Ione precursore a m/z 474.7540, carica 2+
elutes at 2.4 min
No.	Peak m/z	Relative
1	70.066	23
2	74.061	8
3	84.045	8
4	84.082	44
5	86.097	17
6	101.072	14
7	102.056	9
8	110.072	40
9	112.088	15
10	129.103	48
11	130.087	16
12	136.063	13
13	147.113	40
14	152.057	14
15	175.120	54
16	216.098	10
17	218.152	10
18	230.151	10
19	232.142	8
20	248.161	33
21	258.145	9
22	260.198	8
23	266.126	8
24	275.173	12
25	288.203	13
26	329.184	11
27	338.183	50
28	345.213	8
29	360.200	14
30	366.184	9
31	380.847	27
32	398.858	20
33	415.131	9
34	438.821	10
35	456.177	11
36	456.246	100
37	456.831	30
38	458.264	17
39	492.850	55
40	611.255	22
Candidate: HQSHLQAK
Conf.: high
Elemental formula: C40H65N15O12 | Theoretical neutral mass: 947.4937 Da | Error: -0.3 ppm | Matched intensity: 31% | Backbone bonds with an ion: 4 of 7 | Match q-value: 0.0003 | Source protein: Small ribosomal subunit protein uS9m (MRPS9, P82933) | Protein's organism: Homo sapiens | Residues the ladder does not order: H1-Q2, S3-H4, L5-Q6
Ions assigned: 84.045 [immonium Q-NH3] | 84.082 [immonium K-NH3] | 86.097 [immonium L/I] | 101.072 [immonium Q] | 110.072 [immonium H] | 129.103 [y1-H2O] | 130.087 [y1-NH3] | 147.113 [y1] | 218.152 [y2] | 230.151 [y4(2+)] | 266.126 [b2] | 329.184 [y3-NH3] | 366.184 [b6(2+)]

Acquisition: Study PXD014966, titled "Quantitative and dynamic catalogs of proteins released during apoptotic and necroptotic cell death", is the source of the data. Sample species: Homo sapiens. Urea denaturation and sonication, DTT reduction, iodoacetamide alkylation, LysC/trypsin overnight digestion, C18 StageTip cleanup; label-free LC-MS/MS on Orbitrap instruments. Digested with trypsin. MS2 fragmentation method: HCD.